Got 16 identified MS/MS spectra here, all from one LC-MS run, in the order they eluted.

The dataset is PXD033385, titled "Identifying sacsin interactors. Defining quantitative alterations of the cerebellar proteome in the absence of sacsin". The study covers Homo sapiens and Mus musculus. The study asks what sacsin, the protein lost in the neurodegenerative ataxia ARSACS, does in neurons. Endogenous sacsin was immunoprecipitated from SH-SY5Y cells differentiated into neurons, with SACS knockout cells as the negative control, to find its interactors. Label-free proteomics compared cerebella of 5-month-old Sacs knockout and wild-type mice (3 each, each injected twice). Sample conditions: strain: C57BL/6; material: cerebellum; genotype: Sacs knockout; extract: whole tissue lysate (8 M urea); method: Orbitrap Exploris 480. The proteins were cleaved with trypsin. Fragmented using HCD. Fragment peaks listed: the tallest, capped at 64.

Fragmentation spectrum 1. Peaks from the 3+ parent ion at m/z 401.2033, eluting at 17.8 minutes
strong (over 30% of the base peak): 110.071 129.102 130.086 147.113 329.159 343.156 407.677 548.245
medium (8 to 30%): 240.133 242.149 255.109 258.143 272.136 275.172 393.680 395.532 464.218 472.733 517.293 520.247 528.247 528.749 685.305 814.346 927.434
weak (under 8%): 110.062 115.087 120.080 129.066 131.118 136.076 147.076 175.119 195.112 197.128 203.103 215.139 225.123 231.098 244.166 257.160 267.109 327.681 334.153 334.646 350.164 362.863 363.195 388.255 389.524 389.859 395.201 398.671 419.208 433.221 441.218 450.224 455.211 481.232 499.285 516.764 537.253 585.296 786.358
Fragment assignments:
| m/z | ion |
|---|---|
| 110.071 | imm H |
| 120.080 | imm F |
| 129.102 | y1-H2O |
| 130.086 | y1-NH3 |
| 147.113 | y1 |
| 242.149 | int LQ |
| 255.109 | b2-NH3 |
| 257.160 | y2-H2O |
| 258.143 | y2-NH3 |
| 267.109 | int EH |
| 272.136 | b2 |
| 275.172 | y2 |
| 327.681 | y5++ |
| 334.153 | b5-H2O++ |
| 334.646 | b5-NH3++ |
| 343.156 | b5++ |
| 362.863 | y8+++ |
| 388.255 | y3 |
| 395.201 | precursor-H2O+++ |
| 395.532 | precursor-NH3+++ |
| 398.671 | b6-H2O++ |
| 407.677 | b6++ |
| 433.221 | int RFE |
| 455.211 | b7-H2O++ |
| 464.218 | b7++ |
| 499.285 | y4-H2O |
| 517.293 | y4 |
| 520.247 | a4 |
| 528.247 | b8++ |
| 528.749 | b8++ isotope |
| 548.245 | b4 |
| 685.305 | b5 |
| 814.346 | b6 |
| 927.434 | b7 |
Peptide candidates:
1) DRFEHELQK | 99%
Molecular formula: C52H80N16O17
Theoretical neutral mass: 1200.5887 Da
Precursor error: -0.6 ppm
Observed mass: 1200.588 Da
Residues whose order the peaks leave open: F3-E4

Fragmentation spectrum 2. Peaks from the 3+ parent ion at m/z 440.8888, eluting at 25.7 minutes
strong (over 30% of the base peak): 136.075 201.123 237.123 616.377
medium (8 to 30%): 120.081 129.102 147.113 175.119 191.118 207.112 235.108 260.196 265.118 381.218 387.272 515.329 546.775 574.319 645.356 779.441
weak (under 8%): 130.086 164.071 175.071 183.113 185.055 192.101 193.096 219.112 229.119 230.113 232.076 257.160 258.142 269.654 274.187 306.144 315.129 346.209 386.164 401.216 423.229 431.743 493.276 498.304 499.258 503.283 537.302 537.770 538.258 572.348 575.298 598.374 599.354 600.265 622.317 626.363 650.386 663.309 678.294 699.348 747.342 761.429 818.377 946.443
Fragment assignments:
| m/z | ion |
|---|---|
| 120.081 | imm F |
| 129.102 | y1-H2O |
| 130.086 | y1-NH3 |
| 147.113 | y1 |
| 201.123 | a2 |
| 229.119 | b2 |
| 257.160 | y2-H2O |
| 258.142 | y2-NH3 |
| 346.209 | y3 |
| 493.276 | y4 |
| 499.258 | b4 |
| 537.770 | y9-H2O++ |
| 538.258 | y9-NH3++ |
| 546.775 | y9++ |
| 622.317 | y5 |
| 699.348 | b6 |
Peptide candidates:
1) DLNRAEEFAQK | 99%
Molecular formula: C56H89N17O20
Theoretical neutral mass: 1319.6470 Da
Precursor error: -1.8 ppm
Organism: Mus musculus
Observed mass: 1319.645 Da
Residues whose order the peaks leave open: D1-L2, N3-R4, A5-E6, A9-Q10

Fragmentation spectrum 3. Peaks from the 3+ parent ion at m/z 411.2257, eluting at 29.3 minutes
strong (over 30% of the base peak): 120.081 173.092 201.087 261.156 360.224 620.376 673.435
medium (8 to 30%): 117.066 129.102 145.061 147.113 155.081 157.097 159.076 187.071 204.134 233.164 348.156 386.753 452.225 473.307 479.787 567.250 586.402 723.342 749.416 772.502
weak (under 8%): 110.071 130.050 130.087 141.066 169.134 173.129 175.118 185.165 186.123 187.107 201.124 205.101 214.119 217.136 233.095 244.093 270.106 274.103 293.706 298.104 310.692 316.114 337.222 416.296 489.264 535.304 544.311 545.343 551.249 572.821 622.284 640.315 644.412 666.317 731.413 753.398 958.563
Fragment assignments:
| m/z | ion |
|---|---|
| 117.066 | a2 |
| 129.102 | y1-H2O |
| 130.087 | y1-NH3 |
| 145.061 | b2 |
| 147.113 | y1 |
| 244.093 | int GEG |
| 274.103 | b3 |
| 293.706 | y5++ |
| 298.104 | int EGE-H2O |
| 316.114 | int EGE |
| 337.222 | y6++ |
| 386.753 | y7++ |
| 416.296 | y3 |
| 479.787 | y9++ |
| 535.304 | y10-H2O++ |
| 544.311 | y10++ |
| 572.821 | y11++ |
| 586.402 | y5 |
| 673.435 | y6 |
| 772.502 | y7 |
| 958.563 | y9 |
Peptide candidates:
1) SGEGEVSGLLRK | 99%
Molecular formula: C51H90N16O19
Theoretical neutral mass: 1230.6568 Da
Precursor error: -1.3 ppm
Organism: Mus musculus
Observed mass: 1230.655 Da
Residues whose order the peaks leave open: G4-E5, G8-L9, L10-R11

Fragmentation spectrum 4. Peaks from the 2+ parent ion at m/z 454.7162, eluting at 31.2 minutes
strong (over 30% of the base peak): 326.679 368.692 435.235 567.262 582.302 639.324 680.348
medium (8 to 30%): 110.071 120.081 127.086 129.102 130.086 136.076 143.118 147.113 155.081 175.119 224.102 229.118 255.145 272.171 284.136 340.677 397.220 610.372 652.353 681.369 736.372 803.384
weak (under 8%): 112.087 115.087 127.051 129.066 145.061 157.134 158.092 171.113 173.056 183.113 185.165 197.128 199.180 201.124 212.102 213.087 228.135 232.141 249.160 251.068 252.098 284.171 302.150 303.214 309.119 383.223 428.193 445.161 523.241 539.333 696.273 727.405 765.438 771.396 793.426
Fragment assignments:
| m/z | ion |
|---|---|
| 112.087 | imm R-NH3 |
| 120.081 | imm F |
| 136.076 | imm Y |
| 145.061 | a2 |
| 158.092 | y1-NH3 |
| 173.056 | b2 |
| 175.119 | y1 |
| 212.102 | int GPG |
| 252.098 | b3-H2O |
| 255.145 | y2-NH3 |
| 272.171 | y2 |
| 302.150 | int PGF |
| 309.119 | b4-H2O |
| 368.692 | y6++ |
| 435.235 | y3 |
| 582.302 | y4 |
| 639.324 | y5 |
| 736.372 | y6 |
Peptide candidates:
1) DGPGFYPR | 99%
Molecular formula: C42H57N11O12
Theoretical neutral mass: 907.4188 Da
Precursor error: -1.1 ppm
Organism: Mus musculus
Observed mass: 907.418 Da
Residues whose order the peaks leave open: D1-G2

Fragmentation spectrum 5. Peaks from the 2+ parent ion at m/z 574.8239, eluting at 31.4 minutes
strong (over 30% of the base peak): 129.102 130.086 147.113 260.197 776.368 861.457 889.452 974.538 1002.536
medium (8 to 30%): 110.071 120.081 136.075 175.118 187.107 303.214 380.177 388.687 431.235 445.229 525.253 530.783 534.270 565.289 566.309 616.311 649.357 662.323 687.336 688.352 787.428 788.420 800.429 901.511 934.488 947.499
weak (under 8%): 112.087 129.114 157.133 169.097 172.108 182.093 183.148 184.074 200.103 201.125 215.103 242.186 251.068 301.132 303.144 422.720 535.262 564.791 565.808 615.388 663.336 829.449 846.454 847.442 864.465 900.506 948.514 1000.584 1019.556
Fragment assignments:
| m/z | ion |
|---|---|
| 112.087 | imm R-NH3 |
| 129.102 | y1-H2O |
| 129.114 | imm R |
| 130.086 | y1-NH3 |
| 136.075 | imm Y |
| 147.113 | y1 |
| 187.107 | int VD-CO |
| 215.103 | int VD |
| 242.186 | y2-H2O |
| 260.197 | y2 |
| 303.144 | b2-NH3 |
| 380.177 | b6-NH3++ |
| 388.687 | b6++ |
| 445.229 | b7++ |
| 534.270 | b4 |
| 566.309 | precursor-NH3++ |
| 615.388 | y5 |
| 662.323 | b5 |
| 776.368 | b6 |
| 861.457 | a7 |
| 889.452 | b7 |
| 974.538 | a8 |
| 1002.536 | b8 |
Peptide candidates:
1) YRVDQNLLK | 99%
Molecular formula: C51H85N15O15
Theoretical neutral mass: 1147.6350 Da
Precursor error: -1.5 ppm
Organism: Mus musculus
Observed mass: 1147.633 Da
Residues whose order the peaks leave open: Y1-D4

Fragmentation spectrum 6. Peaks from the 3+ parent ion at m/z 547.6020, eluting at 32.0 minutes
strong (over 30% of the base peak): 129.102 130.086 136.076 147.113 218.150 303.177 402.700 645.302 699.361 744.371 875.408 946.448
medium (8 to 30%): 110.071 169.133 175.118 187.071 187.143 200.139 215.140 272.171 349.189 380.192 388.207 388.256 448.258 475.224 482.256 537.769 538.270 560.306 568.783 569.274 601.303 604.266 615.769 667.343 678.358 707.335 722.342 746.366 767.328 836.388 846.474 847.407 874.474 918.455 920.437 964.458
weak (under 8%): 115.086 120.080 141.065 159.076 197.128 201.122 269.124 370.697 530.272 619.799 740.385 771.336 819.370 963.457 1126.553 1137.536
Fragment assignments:
| m/z | ion |
|---|---|
| 136.076 | imm Y |
| 175.118 | y1 |
| 303.177 | y2 |
| 388.207 | b7++ |
| 475.224 | y4 |
| 604.266 | y5 |
| 667.343 | y11++ |
| 678.358 | b6 |
| 767.328 | y6 |
| 874.474 | b8 |
| 963.457 | y8 |
Peptide candidates:
1) SGYTRIPVYEGDQR | 90%
Molecular formula: C71H109N21O24
Theoretical neutral mass: 1639.7954 Da
Precursor error: -6.9 ppm
Observed mass: 1639.784 Da
Residues whose order the peaks leave open: S1-Y3, T4-I6, G11-D12
Probably mixed in: ERLMDVMAK [z=2] - y1 147.113, y2 218.150, y3 349.189, y4 448.258, b4 530.272, b5 645.302, b6 744.371, b7 875.408, b8 946.448

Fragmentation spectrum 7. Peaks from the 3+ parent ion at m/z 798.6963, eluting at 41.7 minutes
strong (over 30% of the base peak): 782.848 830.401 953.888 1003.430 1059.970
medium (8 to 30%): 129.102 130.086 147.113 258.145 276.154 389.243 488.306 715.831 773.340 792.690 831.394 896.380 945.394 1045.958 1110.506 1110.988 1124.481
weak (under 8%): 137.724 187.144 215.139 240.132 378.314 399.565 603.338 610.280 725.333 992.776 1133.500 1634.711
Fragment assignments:
| m/z | ion |
|---|---|
| 129.102 | y1-H2O |
| 130.086 | y1-NH3 |
| 147.113 | y1 |
| 258.145 | y2-H2O |
| 276.154 | y2 |
| 389.243 | y3 |
| 488.306 | y4 |
| 603.338 | y5 |
| 715.831 | b13++ |
| 725.333 | y12++ |
| 773.340 | b14++ |
| 782.848 | y13++ |
| 792.690 | precursor-H2O+++ |
| 830.401 | b8 |
| 831.394 | y7-H2O |
| 896.380 | b16++ |
| 945.394 | b17-NH3++ |
| 953.888 | b17++ |
| 1003.430 | b18++ |
| 1045.958 | y19-H2O++ |
| 1059.970 | b19++ |
| 1110.506 | y20-H2O++ |
| 1110.988 | y20-NH3++ |
| 1124.481 | b20++ |
Peptide candidates:
1) RESVVSGDDRAEEDMDDVLEK | 90%
Molecular formula: C95H156N28O42S
Theoretical neutral mass: 2393.0653 Da
Precursor error: +0.8 ppm
Organism: Mus musculus
Observed mass: 2393.067 Da
Residues whose order the peaks leave open: R1-D8, R10-E13, M15-D16

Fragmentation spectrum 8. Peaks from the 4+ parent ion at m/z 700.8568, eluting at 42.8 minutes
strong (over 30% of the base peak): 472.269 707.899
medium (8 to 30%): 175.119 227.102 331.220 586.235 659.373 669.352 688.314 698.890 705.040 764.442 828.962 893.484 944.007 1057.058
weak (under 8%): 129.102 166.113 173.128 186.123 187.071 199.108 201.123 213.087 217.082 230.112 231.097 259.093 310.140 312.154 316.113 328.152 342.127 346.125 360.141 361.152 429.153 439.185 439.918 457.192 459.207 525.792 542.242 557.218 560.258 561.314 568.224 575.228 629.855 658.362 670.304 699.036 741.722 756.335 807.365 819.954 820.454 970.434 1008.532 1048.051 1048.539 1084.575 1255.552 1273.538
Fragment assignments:
| m/z | ion |
|---|---|
| 166.113 | y2++ |
| 173.128 | a2 |
| 175.119 | y1 |
| 199.108 | int PE-CO |
| 201.123 | b2 |
| 213.087 | int ET-H2O |
| 217.082 | int SE |
| 227.102 | int PE |
| 230.112 | int TQ |
| 231.097 | int ET |
| 259.093 | int EE |
| 310.140 | int PET-H2O |
| 312.154 | b3-H2O |
| 328.152 | int PET |
| 331.220 | y2 |
| 342.127 | int EET-H2O |
| 346.125 | int SEE |
| 360.141 | int EET |
| 439.918 | y12+++ |
| 457.192 | int PETE |
| 459.207 | b4 |
| 472.269 | y13+++ |
| 525.792 | y9++ |
| 542.242 | b5-H2O |
| 560.258 | b5 |
| 561.314 | y10++ |
| 586.235 | int PETEE |
| 659.373 | y12++ |
| 670.304 | b6-H2O |
| 688.314 | b6 |
| 698.890 | y13-H2O++ |
| 705.040 | y19+++ |
| 707.899 | y13++ |
| 764.442 | y14++ |
| 819.954 | y15-H2O++ |
| 820.454 | y15-NH3++ |
| 828.962 | y15++ |
| 893.484 | y16++ |
| 944.007 | y17++ |
| 1008.532 | y18++ |
| 1048.051 | y19-H2O++ |
| 1048.539 | y19-NH3++ |
| 1057.058 | y19++ |
| 1273.538 | b11 |
Peptide candidates:
1) ISEETQPETEELPPVAHGVPITDRR | 99%
Molecular formula: C120H194N34O43
Theoretical neutral mass: 2799.4039 Da
Precursor error: -2.1 ppm
Organism: Mus musculus
Observed mass: 2799.398 Da
Residues whose order the peaks leave open: I1-S2, P14-V15, H17-D23

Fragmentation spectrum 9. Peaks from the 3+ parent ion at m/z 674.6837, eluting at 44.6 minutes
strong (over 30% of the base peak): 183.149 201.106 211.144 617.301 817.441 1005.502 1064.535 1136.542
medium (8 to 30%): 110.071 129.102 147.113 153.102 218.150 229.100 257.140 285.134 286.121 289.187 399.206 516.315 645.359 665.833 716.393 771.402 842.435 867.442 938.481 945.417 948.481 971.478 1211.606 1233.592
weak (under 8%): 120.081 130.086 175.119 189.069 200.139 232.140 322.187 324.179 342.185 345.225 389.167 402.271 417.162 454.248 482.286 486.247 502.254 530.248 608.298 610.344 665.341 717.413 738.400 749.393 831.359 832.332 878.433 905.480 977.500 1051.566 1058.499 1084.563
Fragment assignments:
| m/z | ion |
|---|---|
| 110.071 | imm H |
| 175.119 | y1 |
| 232.140 | y2 |
| 345.225 | y3 |
| 482.286 | y4 |
| 486.247 | b9++ |
| 610.344 | y5 |
| 738.400 | y6 |
| 771.402 | b7 |
| 842.435 | b8 |
| 867.442 | y7 |
| 938.481 | y8 |
| 971.478 | b9 |
| 1051.566 | y9 |
| 1084.563 | b10 |
Peptide candidates:
1) GRVSELEAELAEQQHLGR | 90%
Molecular formula: C84H140N28O30
Theoretical neutral mass: 2021.0290 Da
Precursor error: +0.1 ppm
Organism: Mus musculus
Observed mass: 2021.029 Da
Residues whose order the peaks leave open: G1-E7
Probably mixed in: LPMGMTAENLAAK [z=2] - y1 147.113, b2 211.144, y2 218.150, y3 289.187, b3 342.185, b4 399.206, y4 402.271, y5 516.315, b5 530.248, y6 645.359, y7 716.393, y8 817.441, b9 945.417, y9 948.481, y10 1005.502, b10 1058.499, y11 1136.542, y12 1233.592

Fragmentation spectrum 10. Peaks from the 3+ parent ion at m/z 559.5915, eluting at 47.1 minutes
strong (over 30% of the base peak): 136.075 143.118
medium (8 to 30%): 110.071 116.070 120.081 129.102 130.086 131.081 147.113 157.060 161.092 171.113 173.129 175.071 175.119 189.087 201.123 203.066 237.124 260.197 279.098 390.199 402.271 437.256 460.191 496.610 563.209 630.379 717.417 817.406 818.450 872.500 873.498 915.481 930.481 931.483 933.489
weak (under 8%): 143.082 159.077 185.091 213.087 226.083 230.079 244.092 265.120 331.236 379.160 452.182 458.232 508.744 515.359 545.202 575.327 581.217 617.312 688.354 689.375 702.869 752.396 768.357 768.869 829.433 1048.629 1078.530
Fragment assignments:
| m/z | ion |
|---|---|
| 129.102 | y1-H2O |
| 130.086 | y1-NH3 |
| 136.075 | imm Y |
| 143.082 | int AA |
| 147.113 | y1 |
| 161.092 | int TS-CO |
| 175.071 | a2 |
| 189.087 | int TS |
| 203.066 | b2 |
| 230.079 | int DGG |
| 237.124 | int YT-CO |
| 260.197 | y2 |
| 265.120 | int YT |
| 279.098 | int YD |
| 331.236 | y3 |
| 379.160 | int GGYT |
| 402.271 | y4 |
| 515.359 | y5 |
| 563.209 | b6-H2O |
| 581.217 | b6 |
| 630.379 | y6 |
| 717.417 | y7 |
| 818.450 | y8 |
| 915.481 | y9-H2O |
| 933.489 | y9 |
| 1078.530 | y10-H2O |
Peptide candidates:
1) SDGGYTYDTSDLAAIK | 99%
Molecular formula: C72H109N17O29
Theoretical neutral mass: 1675.7577 Da
Precursor error: -3.0 ppm
Observed mass: 1675.753 Da
Residues whose order the peaks leave open: S1-D2, G3-T6

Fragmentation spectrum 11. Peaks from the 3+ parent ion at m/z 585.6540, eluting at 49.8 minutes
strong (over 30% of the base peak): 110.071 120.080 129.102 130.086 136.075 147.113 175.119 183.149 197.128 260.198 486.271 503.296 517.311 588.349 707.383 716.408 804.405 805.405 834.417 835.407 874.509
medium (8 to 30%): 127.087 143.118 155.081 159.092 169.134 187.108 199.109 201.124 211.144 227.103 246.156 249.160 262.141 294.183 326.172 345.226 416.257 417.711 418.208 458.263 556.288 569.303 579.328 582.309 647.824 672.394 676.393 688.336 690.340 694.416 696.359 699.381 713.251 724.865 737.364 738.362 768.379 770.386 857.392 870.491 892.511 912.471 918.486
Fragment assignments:
| m/z | ion |
|---|---|
| 169.134 | a2 |
| 175.119 | y1 |
| 197.128 | b2 |
| 246.156 | y2 |
| 517.311 | y5 |
| 588.349 | y6 |
| 694.416 | b7 |
| 699.381 | y7-NH3 |
| 716.408 | y7 |
| 874.509 | b9-H2O |
| 892.511 | b9 |
Peptide candidates:
1) VPLPSLSPTM(+15.99)QAGTIAR | 99%
Molecular formula: C76H131N21O24S
Theoretical neutral mass: 1753.9397 Da
Precursor error: +0.3 ppm
Observed mass: 1753.940 Da
Residues whose order the peaks leave open: V1-P2, L3-S7, P8-T9, G13-I15

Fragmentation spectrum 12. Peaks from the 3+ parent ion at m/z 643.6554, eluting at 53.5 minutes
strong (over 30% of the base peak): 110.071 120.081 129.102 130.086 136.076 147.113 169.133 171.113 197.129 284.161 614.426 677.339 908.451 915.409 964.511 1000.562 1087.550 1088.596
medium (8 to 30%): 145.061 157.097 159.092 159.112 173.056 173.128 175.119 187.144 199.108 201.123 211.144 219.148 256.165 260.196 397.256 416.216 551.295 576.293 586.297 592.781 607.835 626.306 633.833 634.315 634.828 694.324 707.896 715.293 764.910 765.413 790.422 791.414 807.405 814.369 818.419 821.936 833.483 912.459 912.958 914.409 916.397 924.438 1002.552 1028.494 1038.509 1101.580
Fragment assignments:
| m/z | ion |
|---|---|
| 110.071 | imm H |
| 129.102 | y1-H2O |
| 130.086 | y1-NH3 |
| 145.061 | a2 |
| 147.113 | y1 |
| 159.092 | imm W |
| 173.056 | b2 |
| 260.196 | y2 |
| 397.256 | y3 |
| 551.295 | y8++ |
| 607.835 | y9++ |
| 707.896 | y11++ |
| 715.293 | b7 |
| 764.910 | y12++ |
| 765.413 | y12++ isotope |
| 821.936 | y13++ |
| 833.483 | y6 |
| 964.511 | y7 |
| 1101.580 | y8 |
Peptide candidates:
1) DGNNNSILHMWHLHLK | 99%
Molecular formula: C85H129N27O23S
Theoretical neutral mass: 1927.9475 Da
Precursor error: -1.6 ppm
Organism: Mus musculus
Observed mass: 1927.944 Da
Residues whose order the peaks leave open: D1-G2, S6-I7, W11-L13

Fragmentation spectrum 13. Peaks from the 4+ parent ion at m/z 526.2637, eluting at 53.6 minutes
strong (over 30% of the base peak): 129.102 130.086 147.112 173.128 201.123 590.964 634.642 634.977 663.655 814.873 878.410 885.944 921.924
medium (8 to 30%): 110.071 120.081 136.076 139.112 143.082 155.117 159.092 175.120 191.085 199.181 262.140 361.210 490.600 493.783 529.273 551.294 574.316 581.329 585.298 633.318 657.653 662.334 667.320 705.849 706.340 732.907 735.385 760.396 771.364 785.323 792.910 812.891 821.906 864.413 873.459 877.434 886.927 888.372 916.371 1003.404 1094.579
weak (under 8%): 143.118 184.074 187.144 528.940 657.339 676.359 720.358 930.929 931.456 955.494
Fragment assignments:
| m/z | ion |
|---|---|
| 129.102 | y1-H2O |
| 130.086 | y1-NH3 |
| 147.112 | y1 |
| 159.092 | imm W |
| 173.128 | a2 |
| 201.123 | b2 |
| 262.140 | y2 |
| 361.210 | y3 |
| 490.600 | y13+++ |
| 493.783 | y9++ |
| 528.940 | y14+++ |
| 551.294 | y10++ |
| 590.964 | y15+++ |
| 634.642 | y16+++ |
| 634.977 | y16+++ isotope |
| 657.339 | y12++ |
| 663.655 | y17+++ |
| 735.385 | y13++ |
| 760.396 | y7 |
| 771.364 | b6-H2O |
| 792.910 | y14++ |
| 877.434 | y15-NH3++ |
| 885.944 | y15++ |
Peptide candidates:
1) LSMWDRPDDLIGRADVDK | 99%
Molecular formula: C90H144N26O30S
Theoretical neutral mass: 2101.0262 Da
Precursor error: -0.3 ppm
Observed mass: 2101.026 Da
Residues whose order the peaks leave open: P7-D8, G12-D15

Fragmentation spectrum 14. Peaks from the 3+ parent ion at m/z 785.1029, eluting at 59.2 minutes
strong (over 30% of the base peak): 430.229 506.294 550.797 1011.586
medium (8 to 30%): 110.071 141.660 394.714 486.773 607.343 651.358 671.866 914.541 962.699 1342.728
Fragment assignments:
| m/z | ion |
|---|---|
| 110.071 | imm H |
| 394.714 | b8++ |
| 430.229 | b9++ |
| 486.773 | b10++ |
| 506.294 | y9++ |
| 550.797 | b11++ |
| 607.343 | b12++ |
| 651.358 | b7 |
| 671.866 | b13++ |
| 914.541 | y8 |
| 1011.586 | y9 |
| 1342.728 | b13 |
Peptide candidates:
1) (+42.01)-AGARPGVHALQLEPPTVVETLR | 90%
Molecular formula: C104H173N31O31
Theoretical neutral mass: 2352.2914 Da
Precursor error: -1.9 ppm
Organism: Mus musculus
Observed mass: 2352.287 Da
Residues whose order the peaks leave open: A1-V7, P15-R22

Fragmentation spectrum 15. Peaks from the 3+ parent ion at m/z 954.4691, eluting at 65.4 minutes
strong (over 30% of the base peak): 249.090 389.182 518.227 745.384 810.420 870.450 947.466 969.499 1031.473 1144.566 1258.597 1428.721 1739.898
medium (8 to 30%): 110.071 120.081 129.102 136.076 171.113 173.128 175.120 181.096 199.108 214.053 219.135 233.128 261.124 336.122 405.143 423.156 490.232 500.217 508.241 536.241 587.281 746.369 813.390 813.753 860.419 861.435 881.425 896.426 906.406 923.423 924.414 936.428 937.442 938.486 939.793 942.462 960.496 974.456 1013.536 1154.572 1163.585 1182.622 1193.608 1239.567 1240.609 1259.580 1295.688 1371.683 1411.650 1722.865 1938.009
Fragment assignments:
| m/z | ion |
|---|---|
| 136.076 | imm Y |
| 171.113 | int LG |
| 181.096 | int PT-H2O |
| 199.108 | int PT |
| 219.135 | y2 |
| 233.128 | int PY-CO |
| 249.090 | b2 |
| 261.124 | int PY |
| 336.122 | b3 |
| 389.182 | int PYQ |
| 405.143 | b4-H2O |
| 423.156 | b4 |
| 490.232 | int YQPT |
| 508.241 | a5 |
| 518.227 | b5-H2O |
| 536.241 | b5 |
| 587.281 | int PYQPT |
| 745.384 | y7 |
| 860.419 | y8 |
| 861.435 | y17-H2O++ |
| 870.450 | y17++ |
| 906.406 | b8-H2O |
| 924.414 | b8 |
| 960.496 | y19-H2O++ |
| 969.499 | y19++ |
| 974.456 | y9 |
| 1031.473 | y10 |
| 1144.566 | y11 |
| 1154.572 | y22-H2O++ |
| 1163.585 | y22++ |
| 1240.609 | y12-H2O |
| 1258.597 | y12 |
| 1371.683 | y13 |
| 1428.721 | y14 |
| 1722.865 | y17-NH3 |
| 1739.898 | y17 |
| 1938.009 | y19 |
Peptide candidates:
1) TM(+15.99)SSIPYQPTPTLGLNLGNDPDRGTSI | 99%
Molecular formula: C122H197N33O44S
Theoretical neutral mass: 2860.3913 Da
Precursor error: -2.0 ppm
Observed mass: 2860.385 Da
Residues whose order the peaks leave open: T1-M2, P6-Q8, P9-T10, P11-L13, P21-T25, S26-I27

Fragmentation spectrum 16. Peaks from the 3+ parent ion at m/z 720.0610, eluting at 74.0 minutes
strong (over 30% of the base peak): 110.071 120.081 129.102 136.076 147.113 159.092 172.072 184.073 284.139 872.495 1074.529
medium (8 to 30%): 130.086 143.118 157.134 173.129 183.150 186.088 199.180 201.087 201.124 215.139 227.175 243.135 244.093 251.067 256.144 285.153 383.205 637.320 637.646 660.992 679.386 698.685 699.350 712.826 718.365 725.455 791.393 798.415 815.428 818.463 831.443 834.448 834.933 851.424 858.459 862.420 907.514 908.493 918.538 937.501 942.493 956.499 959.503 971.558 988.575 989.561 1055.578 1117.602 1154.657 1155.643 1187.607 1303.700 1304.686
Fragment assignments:
| m/z | ion |
|---|---|
| 129.102 | y1-H2O |
| 130.086 | y1-NH3 |
| 147.113 | y1 |
| 718.365 | y6 |
| 725.455 | b7 |
| 831.443 | y7 |
| 872.495 | b8 |
| 959.503 | y8 |
| 971.558 | b9 |
| 1074.529 | y9 |
| 1187.607 | y10 |
Peptide candidates:
1) KILGELAM(+15.99)VLDQIEAELEK | 90%
Molecular formula: C95H164N22O32S
Theoretical neutral mass: 2157.1603 Da
Precursor error: +0.4 ppm
Observed mass: 2157.161 Da
Residues whose order the peaks leave open: K1-A7, E14-E18